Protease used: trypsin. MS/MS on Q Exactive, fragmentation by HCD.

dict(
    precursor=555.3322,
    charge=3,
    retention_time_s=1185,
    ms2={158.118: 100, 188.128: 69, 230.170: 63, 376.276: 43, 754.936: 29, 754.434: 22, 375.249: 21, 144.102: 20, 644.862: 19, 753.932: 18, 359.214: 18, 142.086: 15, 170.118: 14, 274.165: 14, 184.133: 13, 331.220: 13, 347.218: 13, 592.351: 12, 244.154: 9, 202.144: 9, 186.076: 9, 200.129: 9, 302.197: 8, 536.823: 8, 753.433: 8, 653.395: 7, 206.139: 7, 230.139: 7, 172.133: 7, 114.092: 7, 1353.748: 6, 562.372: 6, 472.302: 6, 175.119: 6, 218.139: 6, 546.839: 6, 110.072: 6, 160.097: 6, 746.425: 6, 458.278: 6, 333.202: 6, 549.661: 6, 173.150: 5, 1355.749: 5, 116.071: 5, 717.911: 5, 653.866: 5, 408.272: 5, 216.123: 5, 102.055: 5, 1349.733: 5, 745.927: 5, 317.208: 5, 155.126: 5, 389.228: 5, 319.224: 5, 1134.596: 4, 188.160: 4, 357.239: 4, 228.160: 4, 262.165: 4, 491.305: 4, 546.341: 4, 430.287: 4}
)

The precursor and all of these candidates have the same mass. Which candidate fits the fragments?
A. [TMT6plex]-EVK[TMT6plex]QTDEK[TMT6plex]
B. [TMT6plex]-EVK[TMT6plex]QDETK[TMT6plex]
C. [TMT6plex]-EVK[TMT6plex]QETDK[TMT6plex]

It is C, [TMT6plex]-EVK[TMT6plex]QETDK[TMT6plex]. The counts of b and y ions that match are 7 for A, 7 for B and 10 for C.

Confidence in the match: 99%
Explained peaks: [(230.170, "cleaved tag"), (376.276, "y1"), (644.862, "b7(2+)"), (359.214, "b1"), (331.220, "a1"), (592.351, "y3"), (536.823, "b5(2+)"), (653.395, "y7(2+)"), (472.302, "b4(2+)"), (458.278, "b2"), (549.661, "parent-NH3(3+)"), (408.272, "b3(2+)"), (102.055, "imm(E)"), (491.305, "y2"), (430.287, "a2")]